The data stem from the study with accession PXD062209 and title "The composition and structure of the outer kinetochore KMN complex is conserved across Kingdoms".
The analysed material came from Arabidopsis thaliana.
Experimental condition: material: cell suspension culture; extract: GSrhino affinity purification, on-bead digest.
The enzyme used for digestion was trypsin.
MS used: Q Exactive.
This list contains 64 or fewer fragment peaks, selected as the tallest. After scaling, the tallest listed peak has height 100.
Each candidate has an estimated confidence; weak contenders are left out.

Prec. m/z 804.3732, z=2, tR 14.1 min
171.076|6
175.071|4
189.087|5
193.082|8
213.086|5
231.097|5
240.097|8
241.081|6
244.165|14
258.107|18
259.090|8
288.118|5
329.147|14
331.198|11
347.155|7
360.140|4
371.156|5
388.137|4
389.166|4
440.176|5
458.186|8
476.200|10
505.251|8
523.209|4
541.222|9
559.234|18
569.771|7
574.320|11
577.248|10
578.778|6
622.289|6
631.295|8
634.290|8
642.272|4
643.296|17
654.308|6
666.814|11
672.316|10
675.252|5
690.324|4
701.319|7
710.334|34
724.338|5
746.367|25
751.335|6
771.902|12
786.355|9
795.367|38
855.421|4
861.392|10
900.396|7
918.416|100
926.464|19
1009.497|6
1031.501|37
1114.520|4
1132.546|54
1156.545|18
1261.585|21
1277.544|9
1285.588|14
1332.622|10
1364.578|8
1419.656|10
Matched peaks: y2 = 244.165; y3 = 331.198; y5 = 574.320; y7 = 746.367; y8 = 861.392; y9 = 918.416; y10 = 1031.501; y11 = 1132.546; y12 = 1261.585; y12++ = 631.295; y13 = 1332.622; y13++ = 666.814; y14 = 1419.656; y14++ = 710.334; b2 = 189.087; b4 = 347.155; b5 = 476.200; b6 = 577.248; b7 = 690.324; b13 = 1277.544; b14 = 1364.578; y9-H2O = 900.396; y12-H2O++ = 622.289; y14-H2O++ = 701.319; b2-H2O = 171.076; b3-H2O = 258.107; b4-H2O = 329.147; b5-H2O = 458.186; b6-H2O = 559.234; b7-H2O = 672.316; parent-H2O++ = 795.367; int. ET-H2O = 213.086; int. ET = 231.097; int. SAE = 288.118; int. TSAE = 389.166
Peptide matches:
1) STSAETIGDGDKDSPK (confident)
Elemental formula: C64H106N18O30
Calculated monoisotopic mass: 1606.7322 Da
Cleavages seen: 11 of 15
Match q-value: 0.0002
Stretches of unproven order: S1-T2, G10-D11, K12-D13, P15-K16